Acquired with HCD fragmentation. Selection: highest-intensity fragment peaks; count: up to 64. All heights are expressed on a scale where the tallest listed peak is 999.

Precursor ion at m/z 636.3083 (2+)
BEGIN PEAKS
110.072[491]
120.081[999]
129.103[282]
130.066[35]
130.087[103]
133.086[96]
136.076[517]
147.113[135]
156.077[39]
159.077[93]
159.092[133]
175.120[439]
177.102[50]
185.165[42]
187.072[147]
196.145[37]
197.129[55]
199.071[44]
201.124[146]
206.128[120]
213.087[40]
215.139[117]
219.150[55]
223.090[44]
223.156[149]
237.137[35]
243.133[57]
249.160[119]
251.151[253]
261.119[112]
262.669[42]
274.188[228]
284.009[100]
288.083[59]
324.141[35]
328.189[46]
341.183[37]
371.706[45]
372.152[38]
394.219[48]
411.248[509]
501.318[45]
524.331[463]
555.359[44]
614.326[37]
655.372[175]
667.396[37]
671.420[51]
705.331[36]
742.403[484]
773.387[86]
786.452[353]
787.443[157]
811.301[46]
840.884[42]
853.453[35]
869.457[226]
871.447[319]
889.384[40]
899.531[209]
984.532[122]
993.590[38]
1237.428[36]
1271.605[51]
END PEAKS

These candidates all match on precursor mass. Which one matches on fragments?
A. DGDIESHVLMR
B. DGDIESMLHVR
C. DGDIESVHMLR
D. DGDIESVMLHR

The answer is B. b and y ion matches: 8 for A, 11 for B, 8 for C and 8 for D.

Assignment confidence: 99%
Assigned peaks:
110.072,imm. H
175.120,y1+
274.188,y2+
288.083,b3+
328.189,y5++
371.706,y6++
394.219,y3-NH3+
411.248,y3+
524.331,y4+
655.372,y5+
742.403,y6+
871.447,y7+
984.532,y8+
1271.605,precursor+